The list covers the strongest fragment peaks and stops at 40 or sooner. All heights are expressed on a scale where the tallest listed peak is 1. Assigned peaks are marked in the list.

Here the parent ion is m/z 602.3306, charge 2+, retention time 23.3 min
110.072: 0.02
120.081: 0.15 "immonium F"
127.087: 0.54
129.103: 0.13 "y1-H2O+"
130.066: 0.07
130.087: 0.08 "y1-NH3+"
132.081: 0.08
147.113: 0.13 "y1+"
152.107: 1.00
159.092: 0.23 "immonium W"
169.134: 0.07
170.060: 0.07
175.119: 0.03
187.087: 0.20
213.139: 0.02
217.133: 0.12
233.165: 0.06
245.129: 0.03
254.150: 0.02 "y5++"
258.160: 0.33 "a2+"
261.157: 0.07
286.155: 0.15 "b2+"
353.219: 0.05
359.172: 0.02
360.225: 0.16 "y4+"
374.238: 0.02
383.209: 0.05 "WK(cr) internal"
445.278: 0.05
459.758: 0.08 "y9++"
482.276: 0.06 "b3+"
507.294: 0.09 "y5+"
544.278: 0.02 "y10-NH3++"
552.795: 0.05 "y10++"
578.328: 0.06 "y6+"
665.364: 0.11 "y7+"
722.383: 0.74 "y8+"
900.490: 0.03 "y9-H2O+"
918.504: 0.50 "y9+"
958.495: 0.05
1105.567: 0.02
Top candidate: VWK(cr)GSAFGGVK (99%)
Modifications: crotonylation on K3
Mass error: +1.5 ppm
Backbone bonds with an ion: 8 of 10
Species: Escherichia coli
Observed mass: 1202.647 Da
Order not shown by the fragments: G8-V10

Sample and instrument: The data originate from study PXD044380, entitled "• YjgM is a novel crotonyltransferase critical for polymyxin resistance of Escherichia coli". Sample from Escherichia coli. Experimental condition: material: whole-cell protein; genotype: wild type; extract: crotonyl-lysine peptide enrichment. Cleaved with trypsin. Run on Q Exactive, fragmented with HCD.